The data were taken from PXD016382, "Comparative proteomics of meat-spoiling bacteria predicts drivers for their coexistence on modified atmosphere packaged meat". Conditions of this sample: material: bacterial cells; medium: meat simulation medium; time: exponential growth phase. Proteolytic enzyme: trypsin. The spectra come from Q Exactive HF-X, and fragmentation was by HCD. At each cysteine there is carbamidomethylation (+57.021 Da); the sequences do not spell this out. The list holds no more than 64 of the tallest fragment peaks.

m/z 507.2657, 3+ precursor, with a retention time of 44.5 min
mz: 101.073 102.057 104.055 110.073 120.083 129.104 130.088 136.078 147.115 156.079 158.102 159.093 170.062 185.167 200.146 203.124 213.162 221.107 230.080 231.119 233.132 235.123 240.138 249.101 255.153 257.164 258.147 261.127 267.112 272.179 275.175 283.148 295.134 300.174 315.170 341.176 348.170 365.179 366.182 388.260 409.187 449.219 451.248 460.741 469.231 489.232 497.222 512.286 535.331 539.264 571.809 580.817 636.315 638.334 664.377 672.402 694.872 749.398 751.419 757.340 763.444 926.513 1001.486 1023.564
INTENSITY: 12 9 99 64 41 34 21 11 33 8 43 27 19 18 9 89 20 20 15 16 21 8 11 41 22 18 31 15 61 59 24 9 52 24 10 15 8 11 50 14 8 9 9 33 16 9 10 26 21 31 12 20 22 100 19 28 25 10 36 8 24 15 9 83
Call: MVEHPYVEFIQK
Chance of being right: 99%
Modified residues: none | Error: +13.9 ppm | Matched intensity: 61% | Species: Carnobacterium maltaromaticum | Precursor neutral mass: 1518.775 Da | Residues the ladder does not order: none
Annotation:
  147.115 y1
  275.175 y2
  388.260 y3
  535.331 y4
  664.377 y5
  763.444 y6
  926.513 y7
  1023.564 y8
  512.286 y8^2
  580.817 y9^2
  694.872 y11^2
  231.119 b2
  497.222 b4
  757.340 b6
  129.104 y1-18
  130.088 y1-17
  257.164 y2-18
  258.147 y2-17
  571.809 y9-18^2
  203.124 a2
  469.231 a4
  233.132 int PY-28
  235.123 int HP
  249.101 int EH-18
  261.127 int PY
  267.112 int EH
  348.170 int VEH-18
  366.182 int VEH
  636.315 int PYVEF
  749.398 int PYVEFI
  101.073 imm(Q)
  102.057 imm(E)
  104.055 imm(M)
  110.073 imm(H)
  120.083 imm(F)
  136.078 imm(Y)